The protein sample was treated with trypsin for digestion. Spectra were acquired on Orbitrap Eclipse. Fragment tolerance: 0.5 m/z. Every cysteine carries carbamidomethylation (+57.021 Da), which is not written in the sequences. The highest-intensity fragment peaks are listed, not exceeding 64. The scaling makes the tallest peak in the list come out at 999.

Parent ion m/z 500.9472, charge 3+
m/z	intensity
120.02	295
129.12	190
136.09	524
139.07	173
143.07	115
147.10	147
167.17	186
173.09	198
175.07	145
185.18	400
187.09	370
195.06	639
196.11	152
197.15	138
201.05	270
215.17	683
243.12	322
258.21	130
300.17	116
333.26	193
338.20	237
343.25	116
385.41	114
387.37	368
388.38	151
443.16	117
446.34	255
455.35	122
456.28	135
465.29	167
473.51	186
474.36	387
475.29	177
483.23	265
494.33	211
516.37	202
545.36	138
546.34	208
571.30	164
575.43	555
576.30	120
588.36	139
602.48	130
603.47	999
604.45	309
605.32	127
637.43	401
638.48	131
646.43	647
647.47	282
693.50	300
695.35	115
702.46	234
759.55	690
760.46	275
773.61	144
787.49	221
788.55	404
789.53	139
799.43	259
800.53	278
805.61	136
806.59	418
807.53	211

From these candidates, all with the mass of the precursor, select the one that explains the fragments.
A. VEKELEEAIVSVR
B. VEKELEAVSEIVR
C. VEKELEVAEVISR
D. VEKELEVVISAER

B
The number of matched b and y ions is 5 for A, 9 for B, 6 for C and 5 for D.

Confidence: 99%
Assigned peaks:
m/z 175.07: y1+
m/z 387.37: y3+
m/z 516.37: y4+
m/z 603.47: y5+
m/z 604.45: y5+ 13C
m/z 702.46: y6+
m/z 773.61: y7+
m/z 799.43: b7+